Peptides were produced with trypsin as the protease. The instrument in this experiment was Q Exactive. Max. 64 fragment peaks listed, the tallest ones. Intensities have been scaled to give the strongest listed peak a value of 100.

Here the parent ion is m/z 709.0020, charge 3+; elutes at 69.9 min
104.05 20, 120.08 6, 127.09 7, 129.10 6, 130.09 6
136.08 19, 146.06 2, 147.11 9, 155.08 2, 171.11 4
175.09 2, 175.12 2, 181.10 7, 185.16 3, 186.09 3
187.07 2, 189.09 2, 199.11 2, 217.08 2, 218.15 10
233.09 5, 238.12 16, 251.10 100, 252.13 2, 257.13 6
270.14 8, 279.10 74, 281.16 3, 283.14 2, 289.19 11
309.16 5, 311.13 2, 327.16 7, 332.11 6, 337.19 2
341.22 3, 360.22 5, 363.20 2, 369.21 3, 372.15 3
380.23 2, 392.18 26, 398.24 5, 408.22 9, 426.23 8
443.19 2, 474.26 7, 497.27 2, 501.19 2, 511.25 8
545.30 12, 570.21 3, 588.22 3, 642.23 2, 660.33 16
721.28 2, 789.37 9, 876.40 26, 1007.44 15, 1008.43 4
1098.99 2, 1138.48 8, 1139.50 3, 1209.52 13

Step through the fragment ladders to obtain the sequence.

Precursor m/z 709.0020, charge 3+, neutral mass 2123.984 Da.

y-ion series, C-terminus onward, starting at 19.018 (water plus a proton):
y1 147.11: +128.09 = K
y2 218.15: +71.04 = A
y3 289.19: +71.04 = A
y4 360.22: +71.03 = A
y5 474.26: +114.04 = N
y6 545.30: +71.04 = A
y7 660.33: +115.03 = D
y8 789.37: +129.04 = E
y9 876.40: +87.03 = S
y10 1007.44: +131.04 = M
y11 1138.48: +131.04 = M
y12 1209.52: +71.04 = A
Last y -> MH+ (whole peptide): 915.47 = a gap, left open

b-ion ladder, read starting at the N-terminus, from a single proton (1.007):
b2 279.10: +278.09 = a gap consistent with D + Y, or F + M, or M + M(+15.99)
b3 392.18: +113.08 = L/I

Joining the ladders at b 392.18 and y 1209.52: 524.30 = a gap, left open

So far the sequence reads (278.09 Da)L(524.30 Da)AMMSEDANAAAK, with masses in place of the unread parts. L is written for L/I.

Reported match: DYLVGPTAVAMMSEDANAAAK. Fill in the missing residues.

DY accounts for the 278.09 gap (calc. 278.090).
VGPTAV accounts for the 524.30 gap (calc. 524.296).
The whole peptide comes to 2123.987 Da, against 2123.984 measured.

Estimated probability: 99%
Fragment assignments: 251.10 (a2), 279.10 (b2), 876.40 (y9), 392.18 (b3), 104.05 (M immonium), 136.08 (Y immonium), 660.33 (y7), 1007.44 (y10), 1209.52 (y12), 545.30 (y6), 289.19 (y3), 218.15 (y2), 147.11 (y1), 789.37 (y8), 1138.48 (y11), 270.14 (PTA internal), 181.10 (PT-18 internal), 327.16 (GPTA internal), 474.26 (y5), 127.09 (GP-28 internal), 257.13 (ANA internal), 332.11 (SED internal), 130.09 (y1-17), 129.10 (y1-18), 360.22 (y4), 171.11 (AV internal), 186.09 (AN internal), 369.21 (PTAV internal), 372.15 (DANA internal), 217.08 (SE internal), 252.13 (PTA-18 internal), 199.11 (PT internal), 155.08 (GP internal), 189.09 (SE-28 internal), 187.07 (DA internal)